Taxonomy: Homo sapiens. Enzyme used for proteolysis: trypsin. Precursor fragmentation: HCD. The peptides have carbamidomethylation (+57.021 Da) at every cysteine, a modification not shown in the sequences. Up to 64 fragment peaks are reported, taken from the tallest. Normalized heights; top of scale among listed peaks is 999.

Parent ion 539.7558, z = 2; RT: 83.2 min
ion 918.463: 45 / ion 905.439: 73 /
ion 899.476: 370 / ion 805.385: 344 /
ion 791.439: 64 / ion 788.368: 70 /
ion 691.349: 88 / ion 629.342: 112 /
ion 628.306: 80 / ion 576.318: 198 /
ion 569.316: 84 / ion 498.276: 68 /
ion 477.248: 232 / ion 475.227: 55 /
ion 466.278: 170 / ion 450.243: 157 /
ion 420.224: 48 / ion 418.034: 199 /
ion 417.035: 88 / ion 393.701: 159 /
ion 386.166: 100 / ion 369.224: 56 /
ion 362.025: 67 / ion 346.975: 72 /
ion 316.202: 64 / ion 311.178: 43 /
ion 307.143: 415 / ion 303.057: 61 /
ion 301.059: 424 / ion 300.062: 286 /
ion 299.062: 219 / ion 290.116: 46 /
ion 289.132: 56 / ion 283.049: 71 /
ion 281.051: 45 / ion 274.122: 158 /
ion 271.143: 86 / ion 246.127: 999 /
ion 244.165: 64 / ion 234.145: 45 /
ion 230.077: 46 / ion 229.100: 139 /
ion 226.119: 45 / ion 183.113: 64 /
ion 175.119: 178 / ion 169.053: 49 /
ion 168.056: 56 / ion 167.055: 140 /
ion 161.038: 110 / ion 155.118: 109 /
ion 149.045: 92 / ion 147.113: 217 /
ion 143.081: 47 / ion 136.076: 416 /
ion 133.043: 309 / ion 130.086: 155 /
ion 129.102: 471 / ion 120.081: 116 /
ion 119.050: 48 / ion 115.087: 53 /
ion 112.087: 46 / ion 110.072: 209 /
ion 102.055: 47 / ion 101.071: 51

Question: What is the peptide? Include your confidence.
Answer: CLNDVGICK
Estimated probability: 0.99
Other candidates: -

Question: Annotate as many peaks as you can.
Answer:
m/z 129.102: y1-18
m/z 130.086: y1-17
m/z 133.043: a1
m/z 147.113: y1
m/z 246.127: a2
m/z 274.122: b2
m/z 289.132: y2-18
m/z 290.116: y2-17
m/z 307.143: y2
m/z 386.166: internal NDVG
m/z 420.224: y3
m/z 477.248: y4
m/z 576.318: y5
m/z 691.349: y6
m/z 788.368: y7-17
m/z 805.385: y7
m/z 918.463: y8

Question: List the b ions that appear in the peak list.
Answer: b2.

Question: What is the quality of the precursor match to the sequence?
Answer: Error in ppm: +2.2 (calculated m/z 539.7546).